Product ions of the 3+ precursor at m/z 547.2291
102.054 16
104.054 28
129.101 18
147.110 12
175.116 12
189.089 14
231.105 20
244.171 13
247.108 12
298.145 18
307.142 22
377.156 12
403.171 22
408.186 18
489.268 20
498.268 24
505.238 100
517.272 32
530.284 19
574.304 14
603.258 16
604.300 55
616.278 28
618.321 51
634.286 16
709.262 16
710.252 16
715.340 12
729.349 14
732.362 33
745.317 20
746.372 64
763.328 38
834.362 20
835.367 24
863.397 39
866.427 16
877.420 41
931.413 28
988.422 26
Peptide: EYQAC(+57.02)GPAEEPTC(+57.02)K, probability 0.99
Precursor mass error: +0.0 ppm
Share of listed intensity explained: 37%
Protein: Mucin-2 (MUC2, Q02817)
Position in protein: 4877-4890
Taxon: Homo sapiens
Observed mass: 1638.665 Da
Fragment assignments: 505.238 is y4, 763.328 is y6, 931.413 is y8, 616.278 is y5-H2O, 988.422 is y9, 307.142 is y2, 834.362 is y7, 745.317 is y6-H2O, 408.186 is y3, 129.101 is y1-H2O, 634.286 is y5, 709.262 is b6, 102.054 is a1, 147.110 is y1

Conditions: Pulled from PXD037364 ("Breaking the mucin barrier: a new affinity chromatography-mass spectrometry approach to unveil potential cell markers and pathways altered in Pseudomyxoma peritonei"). Species in the dataset: Homo sapiens and Trypanosoma cruzi cruzi. The peptides result from digestion with trypsin. Instrument | TripleTOF 6600.